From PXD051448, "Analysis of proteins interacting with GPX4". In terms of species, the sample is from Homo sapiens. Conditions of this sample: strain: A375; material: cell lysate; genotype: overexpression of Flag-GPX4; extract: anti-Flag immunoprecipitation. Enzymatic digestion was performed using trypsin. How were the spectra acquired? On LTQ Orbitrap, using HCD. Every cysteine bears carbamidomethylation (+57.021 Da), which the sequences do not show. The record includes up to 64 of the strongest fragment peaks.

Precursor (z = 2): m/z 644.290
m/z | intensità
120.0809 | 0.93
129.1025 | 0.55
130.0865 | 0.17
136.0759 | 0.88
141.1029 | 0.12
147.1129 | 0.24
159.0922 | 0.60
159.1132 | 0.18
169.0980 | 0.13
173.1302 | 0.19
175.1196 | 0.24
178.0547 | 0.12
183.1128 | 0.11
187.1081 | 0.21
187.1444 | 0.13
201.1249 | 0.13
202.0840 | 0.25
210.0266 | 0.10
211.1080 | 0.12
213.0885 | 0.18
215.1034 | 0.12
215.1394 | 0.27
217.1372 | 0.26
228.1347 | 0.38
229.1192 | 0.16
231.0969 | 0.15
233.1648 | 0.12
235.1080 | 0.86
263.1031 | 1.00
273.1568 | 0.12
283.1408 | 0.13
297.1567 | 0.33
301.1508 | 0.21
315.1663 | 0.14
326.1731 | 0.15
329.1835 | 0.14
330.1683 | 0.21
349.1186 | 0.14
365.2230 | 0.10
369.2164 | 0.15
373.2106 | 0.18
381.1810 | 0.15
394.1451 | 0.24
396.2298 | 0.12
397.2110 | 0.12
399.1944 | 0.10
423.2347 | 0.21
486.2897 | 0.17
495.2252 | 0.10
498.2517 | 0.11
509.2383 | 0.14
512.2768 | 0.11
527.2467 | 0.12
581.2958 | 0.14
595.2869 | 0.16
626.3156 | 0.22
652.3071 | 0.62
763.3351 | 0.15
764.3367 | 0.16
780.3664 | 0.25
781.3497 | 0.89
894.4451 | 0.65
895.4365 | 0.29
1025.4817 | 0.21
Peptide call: DFMIQ[Deamidated]GGDFTR, 99%
Molecular formula: C56H82N14O19S
Backbone bonds with an ion: 7 of 10
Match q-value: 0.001
Protein: Peptidyl-prolyl cis-trans isomerase B (PPIB, P23284)
Peak identities:
263.1031  b2
120.0809  Imm-F
781.3497  y7
235.1080  a2
894.4451  y8
652.3071  y6
394.1451  b3
175.1196  y1
1025.4817  y9
423.2347  y3
595.2869  y5
763.3351  y7-H2O